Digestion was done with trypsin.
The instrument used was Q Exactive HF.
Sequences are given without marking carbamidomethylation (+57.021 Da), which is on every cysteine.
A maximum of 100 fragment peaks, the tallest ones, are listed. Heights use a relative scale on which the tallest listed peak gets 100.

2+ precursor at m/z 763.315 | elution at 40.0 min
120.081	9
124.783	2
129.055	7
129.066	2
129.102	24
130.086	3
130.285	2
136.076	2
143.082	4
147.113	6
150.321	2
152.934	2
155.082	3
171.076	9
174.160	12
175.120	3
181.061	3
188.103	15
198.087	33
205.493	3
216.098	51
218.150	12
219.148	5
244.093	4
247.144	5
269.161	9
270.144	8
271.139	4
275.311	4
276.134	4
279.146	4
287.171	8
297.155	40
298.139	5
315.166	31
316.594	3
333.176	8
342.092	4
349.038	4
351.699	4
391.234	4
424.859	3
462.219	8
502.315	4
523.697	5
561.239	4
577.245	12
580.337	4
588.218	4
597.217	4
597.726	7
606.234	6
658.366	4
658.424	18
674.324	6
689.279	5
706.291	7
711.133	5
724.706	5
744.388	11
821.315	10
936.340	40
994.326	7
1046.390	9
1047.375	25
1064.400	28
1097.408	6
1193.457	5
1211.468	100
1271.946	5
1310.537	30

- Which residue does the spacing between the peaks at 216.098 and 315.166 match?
  The gap comes to 99.068. The residue that fits is valine (V), residue mass 99.068.

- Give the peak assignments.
  * 147.113 = y1 +K
* 218.150 = y2 +A
* 333.176 = y3 +D
* 462.219 = y4 +E
* 577.245 = y5 +D
* 706.291 = y6 +E
* 821.315 = y7 +D
* 936.340 = y8 +D
* 1211.468 = y10 +FQ
* 606.234 = y10^2
* 1310.537 = y11 +V
* 216.098 = b2 +NT
* 315.166 = b3 +V
* 1193.457 = b10
* 129.102 = y1-H2O
* 130.086 = y1-NH3
* 523.697 = y9-H2O^2
* 597.726 = y10-NH3^2
* 198.087 = b2-H2O
* 297.155 = b3-H2O
* 298.139 = b3-NH3
* 188.103 = a2
* 287.171 = a3
* 219.148 = int. VF-CO
* 244.093 = int. QD
* 247.144 = int. VF
* 276.134 = int. FQ
* 120.081 = immonium F

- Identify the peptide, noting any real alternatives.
  1) NTVFQDDEDEDAK (0.99)

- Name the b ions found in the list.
  b2, b3 and b10.

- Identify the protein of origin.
  E3 ubiquitin ligase complex SCF subunit (SKP1, Q59WE2), residues 69 to 81.

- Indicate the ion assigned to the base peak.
  The ion observed at m/z 1211.468 is y10. It represents the last 10 residues (FQDDEDEDAK), charge 1+.

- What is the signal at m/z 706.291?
  m/z 706.291 is due to y6, that is, the last 6 residues (EDEDAK), charge 1+.